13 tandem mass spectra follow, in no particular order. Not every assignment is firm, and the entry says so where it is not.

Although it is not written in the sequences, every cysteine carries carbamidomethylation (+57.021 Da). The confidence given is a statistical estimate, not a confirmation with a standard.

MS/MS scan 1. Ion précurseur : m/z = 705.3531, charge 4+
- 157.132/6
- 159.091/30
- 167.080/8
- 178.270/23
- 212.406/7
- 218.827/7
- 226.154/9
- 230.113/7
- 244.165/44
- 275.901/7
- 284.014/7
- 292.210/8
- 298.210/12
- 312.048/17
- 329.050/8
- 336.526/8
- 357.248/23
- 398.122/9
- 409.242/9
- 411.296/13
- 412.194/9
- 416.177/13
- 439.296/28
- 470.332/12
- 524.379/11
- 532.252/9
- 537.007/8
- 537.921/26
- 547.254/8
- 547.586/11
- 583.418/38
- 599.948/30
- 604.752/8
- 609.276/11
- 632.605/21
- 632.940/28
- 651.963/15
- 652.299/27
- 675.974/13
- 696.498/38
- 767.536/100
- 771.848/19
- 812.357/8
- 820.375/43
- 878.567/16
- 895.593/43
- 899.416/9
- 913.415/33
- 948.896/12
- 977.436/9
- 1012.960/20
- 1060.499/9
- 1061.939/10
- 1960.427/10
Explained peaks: none
Match: no confident match
Neutral mass: 2817.383 Da

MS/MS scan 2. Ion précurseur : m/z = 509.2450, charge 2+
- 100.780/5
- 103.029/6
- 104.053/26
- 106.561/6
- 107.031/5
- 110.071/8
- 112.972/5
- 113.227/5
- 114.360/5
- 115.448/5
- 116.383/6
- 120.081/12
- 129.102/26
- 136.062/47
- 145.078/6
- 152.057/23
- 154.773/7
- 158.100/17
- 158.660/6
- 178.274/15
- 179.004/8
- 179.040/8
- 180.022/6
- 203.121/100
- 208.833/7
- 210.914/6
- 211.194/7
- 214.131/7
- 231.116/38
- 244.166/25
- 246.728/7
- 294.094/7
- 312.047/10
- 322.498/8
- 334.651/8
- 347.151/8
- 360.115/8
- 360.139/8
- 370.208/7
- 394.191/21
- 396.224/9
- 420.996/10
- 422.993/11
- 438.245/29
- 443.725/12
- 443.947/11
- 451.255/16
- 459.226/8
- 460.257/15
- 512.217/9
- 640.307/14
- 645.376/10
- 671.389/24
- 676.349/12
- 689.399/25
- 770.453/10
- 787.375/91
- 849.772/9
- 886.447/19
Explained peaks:
  244.166 y2 +PK
  512.217 y4 +TS[+79.9663]
  640.307 y5 +K
  787.375 y6 +F
  394.191 y6++
  886.447 y7 +V
  443.725 y7++
  231.116 b2 +MV
  129.102 y1-H2O
  689.399 y6-H3PO4
  676.349 b6-H3PO4
  203.121 a2
  460.257 precursor-H3PO4++
  104.053 imm M
  120.081 imm F
Match: MVFKTS[+79.9663]PK
Match confidence: fairly high, 85%
Other candidates: MVFKT[+79.9663]SPK (very low, 15%)
Positional isomers that this scan does not fully resolve.
PTMs: phosphorylation on S6
Matched intensity: 50%
Bond coverage: 5 of 7
Neutral mass: 1016.475 Da

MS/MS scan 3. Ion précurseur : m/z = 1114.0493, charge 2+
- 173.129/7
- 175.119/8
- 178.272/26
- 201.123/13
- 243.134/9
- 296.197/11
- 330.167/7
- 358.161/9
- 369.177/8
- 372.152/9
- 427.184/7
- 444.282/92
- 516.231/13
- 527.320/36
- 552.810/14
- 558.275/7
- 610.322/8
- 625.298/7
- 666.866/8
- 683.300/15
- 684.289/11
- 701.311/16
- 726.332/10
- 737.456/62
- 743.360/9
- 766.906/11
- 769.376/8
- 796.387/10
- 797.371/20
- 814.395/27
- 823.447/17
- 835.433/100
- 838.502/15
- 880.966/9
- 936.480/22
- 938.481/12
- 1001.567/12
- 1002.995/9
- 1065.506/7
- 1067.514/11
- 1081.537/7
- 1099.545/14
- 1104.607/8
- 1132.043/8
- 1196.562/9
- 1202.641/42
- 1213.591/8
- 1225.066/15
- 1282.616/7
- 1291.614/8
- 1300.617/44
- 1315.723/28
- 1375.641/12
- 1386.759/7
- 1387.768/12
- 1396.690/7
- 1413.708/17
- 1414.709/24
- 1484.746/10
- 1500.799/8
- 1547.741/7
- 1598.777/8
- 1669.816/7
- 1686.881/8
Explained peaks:
  444.282 y4
  625.298 y5 +T[+79.9663]
  835.433 y7 +PI
  936.480 y8 +T
  1099.545 y9 +Y
  1213.591 y10 +N
  1300.617 y11 +S
  1413.708 y12 +L
  1484.746 y13 +A
  1598.777 y14 +N
  1669.816 y15 +A
  201.123 b2 +IS
  558.275 b5 +LED
  743.360 b7 +AN
  814.395 b8 +A
  1291.614 b12
  527.320 y5-H3PO4
  737.456 y7-H3PO4
  838.502 y8-H3PO4
  1001.567 y9-H3PO4
  1081.537 y9-H2O
  1196.562 y10-NH3
  1202.641 y11-H3PO4
  1282.616 y11-H2O
  1315.723 y12-H3PO4
  1396.690 y12-NH3
  1386.759 y13-H3PO4
  1500.799 y14-H3PO4
  1686.881 y16-H3PO4
  296.197 b3-H2O
  726.332 b7-NH3
  796.387 b8-H2O
  797.371 b8-NH3
  1375.641 b13-NH3
  173.129 a2
  243.134 internal LE
  330.167 internal SLE
  358.161 internal LED
  372.152 internal DANA
  1387.768 y13-H3PO4 isotope
  1414.709 y12 isotope
Match: ISLEDANALSNYTPIT[+79.9663]PSIK
Match confidence: high, 98%
PTMs: phosphorylation on T16
Matched intensity: 75%
Bond coverage: 12 of 19
Neutral mass: 2226.084 Da

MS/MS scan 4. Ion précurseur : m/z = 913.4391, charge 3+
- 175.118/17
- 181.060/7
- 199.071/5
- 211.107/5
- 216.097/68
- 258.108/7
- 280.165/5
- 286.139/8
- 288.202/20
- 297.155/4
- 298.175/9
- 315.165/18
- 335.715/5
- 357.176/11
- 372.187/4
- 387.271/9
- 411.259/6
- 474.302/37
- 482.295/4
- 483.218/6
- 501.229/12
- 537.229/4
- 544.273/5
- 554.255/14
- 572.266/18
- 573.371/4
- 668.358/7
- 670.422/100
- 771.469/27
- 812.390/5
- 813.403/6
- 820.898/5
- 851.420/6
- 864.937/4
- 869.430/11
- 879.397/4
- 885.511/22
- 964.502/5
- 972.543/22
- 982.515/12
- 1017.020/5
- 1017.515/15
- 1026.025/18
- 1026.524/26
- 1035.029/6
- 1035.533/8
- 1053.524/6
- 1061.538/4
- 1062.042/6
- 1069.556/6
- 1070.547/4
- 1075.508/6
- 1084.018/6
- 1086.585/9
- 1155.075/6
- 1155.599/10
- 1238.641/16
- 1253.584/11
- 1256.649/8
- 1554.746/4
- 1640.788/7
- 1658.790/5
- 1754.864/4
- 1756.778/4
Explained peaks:
  175.118 y1 +R
  288.202 y2 +I
  387.271 y3 +V
  474.302 y4 +S
  573.371 y5 +V
  670.422 y6 +P
  335.715 y6++
  771.469 y7 +T
  885.511 y8 +N
  972.543 y9 +S
  1086.585 y10 +N
  1253.584 y11 +S[+79.9663]
  1756.778 y16
  1084.018 y20++
  216.097 b2 +SQ
  315.165 b3 +V
  372.187 b4 +G
  501.229 b5 +E
  572.266 b6 +A
  869.430 b9 +PSL
  982.515 b10 +L
  1069.556 b11 +S
  1155.599 y11-H3PO4
  1256.649 y12-H3PO4
  1658.790 y16-H3PO4
  1035.029 y20-H3PO4++
  1075.508 y20-NH3++
  1070.547 y21-H3PO4++
  199.071 b2-NH3
  297.155 b3-H2O
  483.218 b5-H2O
  554.255 b6-H2O
  851.420 b9-H2O
  964.502 b10-H2O
  1554.746 b16-H3PO4
  544.273 a6
  258.108 internal GEA
  280.165 internal PSL-H2O
  286.139 internal VGE
  298.175 internal PSL
  357.176 internal VGEA
  411.259 internal PSLL
  1035.533 y20-H3PO4++ isotope
Match: SQVGEAPSLLSSNNTS[+79.9663]NSNTPVSVIR
Match confidence: fairly high, 95%
PTMs: phosphorylation on S16
Matched intensity: 78%
Bond coverage: 19 of 25
Neutral mass: 2737.295 Da

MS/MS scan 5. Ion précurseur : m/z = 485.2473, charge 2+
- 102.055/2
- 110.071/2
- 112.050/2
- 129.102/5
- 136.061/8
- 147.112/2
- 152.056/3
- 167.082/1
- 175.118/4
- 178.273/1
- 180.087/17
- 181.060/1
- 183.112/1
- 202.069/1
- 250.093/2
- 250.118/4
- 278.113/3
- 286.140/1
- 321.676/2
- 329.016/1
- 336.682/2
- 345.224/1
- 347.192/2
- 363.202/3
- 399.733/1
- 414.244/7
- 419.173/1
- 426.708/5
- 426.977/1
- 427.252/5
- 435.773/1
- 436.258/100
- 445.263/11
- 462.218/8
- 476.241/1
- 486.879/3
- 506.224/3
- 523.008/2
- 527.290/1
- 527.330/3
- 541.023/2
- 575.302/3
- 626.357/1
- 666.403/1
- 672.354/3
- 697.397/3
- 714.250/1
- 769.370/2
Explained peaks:
  175.118 y1 +R
  345.224 y3 +VA
  414.244 y4-H3PO4
  527.330 y5-H3PO4
  527.290 b5-H3PO4
  626.357 b6-H3PO4
  697.397 b7-H3PO4
  436.258 precursor-H3PO4++
  476.241 precursor-H2O++
Match: TSRLS[+79.9663]VAR
Match confidence: fairly high, 95%
PTMs: phosphorylation on S5
Matched intensity: 50%
Bond coverage: 2 of 7
Neutral mass: 968.480 Da

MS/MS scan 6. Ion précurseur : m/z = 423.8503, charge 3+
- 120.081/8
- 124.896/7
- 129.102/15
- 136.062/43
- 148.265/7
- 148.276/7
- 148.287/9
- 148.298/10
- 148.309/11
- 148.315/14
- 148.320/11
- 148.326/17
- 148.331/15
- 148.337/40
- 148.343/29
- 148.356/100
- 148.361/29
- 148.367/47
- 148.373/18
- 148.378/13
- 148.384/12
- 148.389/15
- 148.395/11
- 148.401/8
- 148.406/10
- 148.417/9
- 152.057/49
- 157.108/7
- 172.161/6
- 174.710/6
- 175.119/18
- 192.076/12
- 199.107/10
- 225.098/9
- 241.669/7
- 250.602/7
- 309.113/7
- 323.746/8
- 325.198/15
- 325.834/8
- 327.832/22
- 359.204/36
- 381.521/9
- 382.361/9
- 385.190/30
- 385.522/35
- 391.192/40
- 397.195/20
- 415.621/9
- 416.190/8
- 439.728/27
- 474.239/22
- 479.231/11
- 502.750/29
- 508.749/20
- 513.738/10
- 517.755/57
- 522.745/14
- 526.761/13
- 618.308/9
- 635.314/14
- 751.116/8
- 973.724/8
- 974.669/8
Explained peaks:
  175.119 y1 +R
  359.204 y3 +PS
  635.314 y5 +FE
  439.728 y7++ +SR
  225.098 b2 +HS
  157.108 y1-H2O
  474.239 y8-H3PO4++
  517.755 y9-H3PO4++
  309.113 b5-H2O++
  391.192 precursor-H3PO4+++
  120.081 imm F
Match: HSS[+79.9663]SRFEPSR
Match confidence: fairly high, 95%
PTMs: phosphorylation on S3
Matched intensity: 21%
Bond coverage: 5 of 9
Neutral mass: 1268.529 Da

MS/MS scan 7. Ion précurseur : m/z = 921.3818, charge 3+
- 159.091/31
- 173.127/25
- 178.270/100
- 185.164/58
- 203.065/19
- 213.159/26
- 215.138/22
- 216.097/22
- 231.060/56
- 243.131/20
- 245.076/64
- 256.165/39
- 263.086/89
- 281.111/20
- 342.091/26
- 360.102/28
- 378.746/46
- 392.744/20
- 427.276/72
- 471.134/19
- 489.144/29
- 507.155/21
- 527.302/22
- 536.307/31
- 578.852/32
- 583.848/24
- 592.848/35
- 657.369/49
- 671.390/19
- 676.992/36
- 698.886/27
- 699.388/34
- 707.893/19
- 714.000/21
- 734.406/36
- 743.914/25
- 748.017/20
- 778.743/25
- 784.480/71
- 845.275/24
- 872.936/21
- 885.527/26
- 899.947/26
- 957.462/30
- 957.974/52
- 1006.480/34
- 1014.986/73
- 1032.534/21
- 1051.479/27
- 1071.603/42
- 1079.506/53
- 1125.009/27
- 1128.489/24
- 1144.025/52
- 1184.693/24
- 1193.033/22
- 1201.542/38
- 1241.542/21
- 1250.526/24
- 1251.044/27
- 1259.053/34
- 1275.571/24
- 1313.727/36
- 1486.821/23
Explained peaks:
  263.086 y2 +DE
  507.155 y4 +ED
  427.276 b4
  671.390 b6 +PF
  784.480 b7 +I
  392.744 b7++
  885.527 b8 +T
  1071.603 b9 +W
  536.307 b9++
  1184.693 b10 +L
  592.848 b10++
  1313.727 b11 +E
  657.369 b11++
  1128.489 b19++
  1250.526 b21++ +ED
  245.076 y2-H2O
  360.102 y3-H2O
  489.144 y4-H2O
  527.302 b9-H2O++
  583.848 b10-H2O++
  698.886 b12-H3PO4++
  734.406 b13-H3PO4++
  957.462 b17-H3PO4++
  1014.986 b18-H3PO4++
  1079.506 b19-H3PO4++
  1144.025 b20-H3PO4++
  1201.542 b21-H3PO4++
  1259.053 b22-H3PO4++
  203.065 internal SD
  215.138 internal IT
  231.060 internal DD
  243.131 internal LE
  159.091 imm W
  699.388 b12-H3PO4++ isotope
  957.974 b17-H3PO4++ isotope
  1251.044 b21++ isotope
Match: RAAKPFITWLET[+79.9663]AESDDDEEDDE
Match confidence: low, 55%
Other candidates: RAAKPFITWLETAES[+79.9663]DDDEEDDE (low, 45%)
Positional isomers that this scan does not fully resolve.
Neutral mass: 2761.124 Da

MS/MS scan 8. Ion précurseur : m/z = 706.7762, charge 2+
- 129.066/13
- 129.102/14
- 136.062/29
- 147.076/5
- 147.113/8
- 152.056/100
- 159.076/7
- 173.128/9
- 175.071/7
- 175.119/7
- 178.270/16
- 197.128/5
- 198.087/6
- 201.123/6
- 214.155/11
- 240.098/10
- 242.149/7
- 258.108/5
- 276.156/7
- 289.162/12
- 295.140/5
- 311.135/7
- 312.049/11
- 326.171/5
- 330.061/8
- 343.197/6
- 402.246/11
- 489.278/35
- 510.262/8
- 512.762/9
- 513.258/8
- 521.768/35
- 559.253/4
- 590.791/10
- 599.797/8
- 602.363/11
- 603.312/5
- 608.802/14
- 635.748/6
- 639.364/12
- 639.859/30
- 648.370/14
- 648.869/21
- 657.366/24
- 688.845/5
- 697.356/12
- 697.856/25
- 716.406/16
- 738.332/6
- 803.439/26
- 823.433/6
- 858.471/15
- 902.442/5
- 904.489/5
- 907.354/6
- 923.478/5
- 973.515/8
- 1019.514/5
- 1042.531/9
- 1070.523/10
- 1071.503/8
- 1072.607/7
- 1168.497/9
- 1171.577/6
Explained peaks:
  175.119 y1 +R
  289.162 y2 +N
  402.246 y3 +L
  489.278 y4 +S
  602.363 y5 +L
  716.406 y6 +N
  803.439 y7 +S
  904.489 y8 +T
  175.071 b2 +SS
  973.515 y9-H3PO4
  147.076 a2
Match: SSS[+79.9663]S[+79.9663]TSNLSLNR
Match confidence: low, 60%
Other candidates: S[+79.9663]SSS[+79.9663]TSNLSLNR (very low, 15%); SS[+79.9663]SS[+79.9663]TSNLSLNR (very low, 10%)
Positional isomers that this scan does not fully resolve.
Neutral mass: 1411.538 Da

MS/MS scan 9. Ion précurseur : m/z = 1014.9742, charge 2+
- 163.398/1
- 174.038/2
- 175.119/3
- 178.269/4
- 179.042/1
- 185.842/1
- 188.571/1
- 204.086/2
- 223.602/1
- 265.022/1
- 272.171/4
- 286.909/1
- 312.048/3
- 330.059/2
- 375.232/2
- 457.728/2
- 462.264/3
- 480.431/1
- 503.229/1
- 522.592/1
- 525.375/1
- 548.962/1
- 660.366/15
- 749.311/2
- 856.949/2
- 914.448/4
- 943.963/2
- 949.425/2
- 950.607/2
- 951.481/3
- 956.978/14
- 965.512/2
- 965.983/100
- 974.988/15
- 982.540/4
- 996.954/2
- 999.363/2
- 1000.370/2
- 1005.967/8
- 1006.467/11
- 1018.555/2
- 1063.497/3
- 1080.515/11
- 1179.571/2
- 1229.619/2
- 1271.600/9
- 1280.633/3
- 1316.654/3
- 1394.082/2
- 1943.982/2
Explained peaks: none
Match: no confident match
Neutral mass: 2027.934 Da

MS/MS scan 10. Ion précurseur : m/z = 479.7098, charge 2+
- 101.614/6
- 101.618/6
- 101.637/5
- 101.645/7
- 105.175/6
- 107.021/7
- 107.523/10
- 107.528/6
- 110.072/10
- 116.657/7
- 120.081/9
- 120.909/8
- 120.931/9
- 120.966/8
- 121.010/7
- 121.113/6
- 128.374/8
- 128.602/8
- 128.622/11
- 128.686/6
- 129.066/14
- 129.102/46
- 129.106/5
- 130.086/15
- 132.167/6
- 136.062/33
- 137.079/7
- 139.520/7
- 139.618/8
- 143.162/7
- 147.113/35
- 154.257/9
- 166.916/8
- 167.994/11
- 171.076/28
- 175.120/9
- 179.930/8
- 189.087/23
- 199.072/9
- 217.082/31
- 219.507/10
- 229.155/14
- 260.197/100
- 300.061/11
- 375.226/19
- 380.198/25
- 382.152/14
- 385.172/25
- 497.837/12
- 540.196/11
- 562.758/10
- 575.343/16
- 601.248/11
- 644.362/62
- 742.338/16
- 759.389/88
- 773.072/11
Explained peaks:
  147.113 y1 +K
  260.197 y2 +L
  375.226 y3 +D
  575.343 y5 +SL
  742.338 y6 +S[+79.9663]
  217.082 b2 +TD
  129.102 y1-H2O
  130.086 y1-NH3
  644.362 y6-H3PO4
  759.389 y7-H3PO4
  380.198 y7-H3PO4++
  199.072 b2-H2O
  601.248 b6-H3PO4
  189.087 a2
Match: TDS[+79.9663]SLDLK
Match confidence: fairly high, 85%
Other candidates: TDSS[+79.9663]LDLK (very low, 10%)
Positional isomers that this scan does not fully resolve.
PTMs: phosphorylation on S3
Matched intensity: 54%
Bond coverage: 5 of 7
Neutral mass: 957.405 Da

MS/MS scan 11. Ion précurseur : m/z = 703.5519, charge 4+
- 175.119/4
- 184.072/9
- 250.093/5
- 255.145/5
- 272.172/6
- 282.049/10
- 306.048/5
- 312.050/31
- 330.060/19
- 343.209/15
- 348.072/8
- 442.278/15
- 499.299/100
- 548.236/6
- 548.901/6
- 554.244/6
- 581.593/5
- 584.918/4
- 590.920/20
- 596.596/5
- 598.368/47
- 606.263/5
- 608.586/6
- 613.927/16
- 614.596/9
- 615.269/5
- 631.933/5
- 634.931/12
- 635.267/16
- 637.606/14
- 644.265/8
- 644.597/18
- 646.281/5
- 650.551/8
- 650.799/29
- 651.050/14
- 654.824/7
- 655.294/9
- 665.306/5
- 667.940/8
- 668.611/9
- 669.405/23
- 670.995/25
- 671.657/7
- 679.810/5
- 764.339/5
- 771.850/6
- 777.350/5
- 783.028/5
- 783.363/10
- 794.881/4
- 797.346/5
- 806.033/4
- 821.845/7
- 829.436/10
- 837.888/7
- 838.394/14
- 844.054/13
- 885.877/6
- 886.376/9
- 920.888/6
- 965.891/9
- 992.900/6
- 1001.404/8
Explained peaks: none
Match: not identified
Neutral mass: 2810.178 Da

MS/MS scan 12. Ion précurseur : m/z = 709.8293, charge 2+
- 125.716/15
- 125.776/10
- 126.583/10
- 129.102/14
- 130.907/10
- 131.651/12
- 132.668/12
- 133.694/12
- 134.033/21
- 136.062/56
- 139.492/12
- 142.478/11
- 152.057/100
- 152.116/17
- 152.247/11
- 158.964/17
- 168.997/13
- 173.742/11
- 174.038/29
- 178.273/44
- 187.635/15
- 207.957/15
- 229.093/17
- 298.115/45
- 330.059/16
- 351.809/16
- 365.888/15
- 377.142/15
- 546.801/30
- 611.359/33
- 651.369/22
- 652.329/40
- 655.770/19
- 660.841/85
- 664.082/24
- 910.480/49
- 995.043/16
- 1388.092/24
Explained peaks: none
Match: unknown
Neutral mass: 1417.644 Da

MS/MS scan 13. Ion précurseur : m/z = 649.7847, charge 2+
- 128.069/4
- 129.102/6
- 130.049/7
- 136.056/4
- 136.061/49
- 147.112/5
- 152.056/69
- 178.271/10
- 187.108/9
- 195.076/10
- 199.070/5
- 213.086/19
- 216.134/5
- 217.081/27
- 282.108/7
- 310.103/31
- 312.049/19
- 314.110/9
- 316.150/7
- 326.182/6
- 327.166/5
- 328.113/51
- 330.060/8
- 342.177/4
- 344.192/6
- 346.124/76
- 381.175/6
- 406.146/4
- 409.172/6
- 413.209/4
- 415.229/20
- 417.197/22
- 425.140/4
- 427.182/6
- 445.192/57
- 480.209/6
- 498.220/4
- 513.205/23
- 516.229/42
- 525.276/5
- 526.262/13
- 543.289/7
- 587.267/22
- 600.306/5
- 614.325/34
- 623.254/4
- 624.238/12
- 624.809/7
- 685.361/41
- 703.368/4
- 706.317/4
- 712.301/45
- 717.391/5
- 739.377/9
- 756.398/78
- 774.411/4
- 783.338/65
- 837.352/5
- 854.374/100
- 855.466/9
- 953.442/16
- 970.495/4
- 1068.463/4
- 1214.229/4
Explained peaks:
  147.112 y1 +K
  314.110 y2 +S[+79.9663]
  513.205 y4 +AQ
  712.301 y6 +AQ
  783.338 y7 +A
  854.374 y8 +A
  953.442 y9 +V
  1068.463 y10 +D
  130.049 b1 +[+42.0106]-S
  346.124 b3 +TD
  445.192 b4 +V
  516.229 b5 +A
  587.267 b6 +A
  129.102 y1-H2O
  216.134 y2-H3PO4
  344.192 y3-H3PO4
  425.140 y3-NH3
  415.229 y4-H3PO4
  543.289 y5-H3PO4
  623.254 y5-H2O
  624.238 y5-NH3
  614.325 y6-H3PO4
  685.361 y7-H3PO4
  756.398 y8-H3PO4
  837.352 y8-NH3
  855.466 y9-H3PO4
  970.495 y10-H3PO4
  213.086 b2-H2O
  328.113 b3-H2O
  427.182 b4-H2O
  498.220 b5-H2O
  417.197 a4
  199.070 internal TD-H2O
  217.081 internal TD
  316.150 internal TDV
  342.177 internal AAAQ
Match: [+42.0106]-STDVAAAQAQS[+79.9663]K
Match confidence: high, 99%
PTMs: acetylation on the N-terminus and phosphorylation on S11
Matched intensity: 73%
Bond coverage: 9 of 11
Neutral mass: 1297.555 Da

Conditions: Organisms in this study: Saccharomyces cerevisiae and Homo sapiens. Data acquired on Orbitrap Fusion Lumos.